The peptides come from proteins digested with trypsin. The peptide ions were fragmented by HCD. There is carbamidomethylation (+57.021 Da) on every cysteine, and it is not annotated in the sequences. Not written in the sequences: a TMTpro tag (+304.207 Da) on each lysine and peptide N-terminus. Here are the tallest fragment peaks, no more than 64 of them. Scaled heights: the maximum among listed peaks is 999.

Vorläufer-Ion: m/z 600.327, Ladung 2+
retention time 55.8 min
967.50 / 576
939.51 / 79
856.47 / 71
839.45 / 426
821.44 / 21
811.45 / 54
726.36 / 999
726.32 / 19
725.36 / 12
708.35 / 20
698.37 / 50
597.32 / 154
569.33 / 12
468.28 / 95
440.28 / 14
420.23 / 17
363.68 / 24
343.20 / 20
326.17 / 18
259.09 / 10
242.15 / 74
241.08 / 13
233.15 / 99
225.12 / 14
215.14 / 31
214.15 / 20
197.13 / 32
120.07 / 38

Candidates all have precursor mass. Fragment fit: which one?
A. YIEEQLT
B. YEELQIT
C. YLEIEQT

Answer: B
Matched b and y ions by option: 5 for A, 7 for B and 2 for C.

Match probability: 99%
Fragment assignments:
y(1)+ 120.07
int LQ-CO 214.15
y(2)-H2O+ 215.14
y(2)+ 233.15
int EE-H2O 241.08
int LQ 242.15
int EE 259.09
y(3)-H2O+ 343.20
a(1)+ 440.28
b(1)+ 468.28
a(2)+ 569.33
b(2)+ 597.32
a(3)+ 698.37
b(3)-H2O+ 708.35
b(3)+ 726.36
a(4)+ 811.45
b(4)-H2O+ 821.44
b(4)+ 839.45
a(5)+ 939.51
b(5)+ 967.50